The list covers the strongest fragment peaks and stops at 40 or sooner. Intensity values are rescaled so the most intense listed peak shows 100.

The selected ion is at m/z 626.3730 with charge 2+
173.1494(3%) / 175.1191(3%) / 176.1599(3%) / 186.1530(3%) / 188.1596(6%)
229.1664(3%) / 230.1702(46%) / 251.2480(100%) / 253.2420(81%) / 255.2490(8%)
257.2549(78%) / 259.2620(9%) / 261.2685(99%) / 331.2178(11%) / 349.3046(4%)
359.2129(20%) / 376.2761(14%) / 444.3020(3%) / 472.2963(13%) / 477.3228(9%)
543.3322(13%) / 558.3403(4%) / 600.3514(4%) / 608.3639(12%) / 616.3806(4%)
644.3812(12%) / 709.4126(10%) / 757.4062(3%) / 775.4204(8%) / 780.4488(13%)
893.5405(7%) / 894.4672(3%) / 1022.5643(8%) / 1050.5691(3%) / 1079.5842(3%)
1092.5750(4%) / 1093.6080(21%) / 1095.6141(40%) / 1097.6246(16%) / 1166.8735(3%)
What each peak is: 230.1702 is intact tag, 331.2178 is a1, 359.2129 is b1, 376.2761 is y1, 444.3020 is a2, 472.2963 is b2, 477.3228 is y2, 543.3322 is b3, 608.3639 is y3, 644.3812 is b4, 709.4126 is y4, 757.4062 is b5-H2O, 775.4204 is b5, 780.4488 is y5, 893.5405 is y6
Candidate: (tmt)-EIATMTK(tmt)
Confidence: 55%
Not ruled out: (tmt)-EITAMTK(tmt), probability 15%
Two adjacent residues could be the other way round.
Neutral mass: 1250.731 Da

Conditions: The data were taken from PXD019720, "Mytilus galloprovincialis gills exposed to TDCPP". organism=Mytilus galloprovincialis. Sample details: run type: fraction series; material: gills; mixed conditions: control, solvent control (acetone) and TDCPP 10 µg/L at 7 and 28 days; extract: high pH reversed-phase peptide fraction; fraction: fraction 5. Peptides were generated by digestion with trypsin. Spectra from LTQ Orbitrap Elite.